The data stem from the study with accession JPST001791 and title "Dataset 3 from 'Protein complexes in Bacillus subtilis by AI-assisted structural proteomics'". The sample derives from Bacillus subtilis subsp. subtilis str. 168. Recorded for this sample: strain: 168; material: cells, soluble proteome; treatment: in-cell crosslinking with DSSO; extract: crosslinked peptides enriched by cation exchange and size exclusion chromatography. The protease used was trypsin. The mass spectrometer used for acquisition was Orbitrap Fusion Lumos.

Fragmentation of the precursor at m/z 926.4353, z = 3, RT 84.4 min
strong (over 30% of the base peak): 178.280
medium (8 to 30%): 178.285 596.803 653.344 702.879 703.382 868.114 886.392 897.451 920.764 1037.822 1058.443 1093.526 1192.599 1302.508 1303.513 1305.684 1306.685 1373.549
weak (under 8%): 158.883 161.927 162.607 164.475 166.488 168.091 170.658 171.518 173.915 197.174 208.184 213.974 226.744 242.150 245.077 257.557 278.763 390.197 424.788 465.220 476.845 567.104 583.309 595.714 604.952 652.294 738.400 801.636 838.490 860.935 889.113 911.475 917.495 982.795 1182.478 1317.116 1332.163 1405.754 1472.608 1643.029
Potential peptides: {"FGVFEDRLEVIVADEGDSFDFDQK": 0.90}
PTMs: none; Elemental formula: C125H181N29O43; Calculated monoisotopic mass: 2776.2868 Da; Precursor mass error: -1.0 ppm; Share of listed intensity explained: 39%; Source protein: Serine-protein kinase RsbW (rsbW, P17904); Species: Bacillus subtilis; Observed mass: 2776.284 Da
Peaks accounted for:
mz,ion
1192.60,b10
1058.44,y9
1373.55,y12
1306.69,b11 iso1
653.34,b11++
886.39,y7
1305.68,b11
1303.51,y11 iso1
920.76,precursor-NH3+++
703.38,b12++ iso1
702.88,b12++
1093.53,b9
596.80,b10++
1302.51,y11
1472.61,y13
652.29,y5
738.40,b13++
390.20,y3